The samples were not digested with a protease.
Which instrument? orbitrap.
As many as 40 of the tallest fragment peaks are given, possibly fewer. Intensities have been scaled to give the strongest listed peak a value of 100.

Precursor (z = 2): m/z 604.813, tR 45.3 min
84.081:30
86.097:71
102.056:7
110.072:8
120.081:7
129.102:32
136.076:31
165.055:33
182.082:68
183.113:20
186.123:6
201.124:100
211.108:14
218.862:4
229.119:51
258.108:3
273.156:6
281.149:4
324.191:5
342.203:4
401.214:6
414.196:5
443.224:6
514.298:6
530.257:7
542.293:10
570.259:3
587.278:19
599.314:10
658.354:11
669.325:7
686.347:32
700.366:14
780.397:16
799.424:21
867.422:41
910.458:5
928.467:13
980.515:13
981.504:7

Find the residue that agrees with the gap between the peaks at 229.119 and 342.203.
Measured gap 113.084 versus residue mass 113.084: a match to leucine or isoleucine (L/I).

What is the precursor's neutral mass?
1207.611 Da, from (m/z − 1.00728) × 2.

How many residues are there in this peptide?
11 residues in total.

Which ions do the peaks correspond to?
84.08 [K-NH3 immonium]; 86.10 [L/I immonium]; 102.06 [a1]; 136.08 [Y immonium]; 182.08 [y1]; 186.12 [internal-GK]; 201.12 [a2]; 211.11 [b2-H2O]; 229.12 [b2]; 258.11 [internal-QE]; 273.16 [internal-SGK]; 281.15 [y2]; 324.19 [b3-H2O]; 342.20 [b3]; 401.21 [internal-SGKQ]; 414.20 [internal-QEGV]; 443.22 [internal-GKQE]; 780.40 [y7]; 867.42 [y8]; 910.46 [b9-H2O]; 928.47 [b9]; 980.52 [y9]

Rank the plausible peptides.
- EVISGKQEGVY, very high, 99%

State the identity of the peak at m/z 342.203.
m/z 342.203 is due to b3, that is, the first 3 residues (EVI), charge 1+.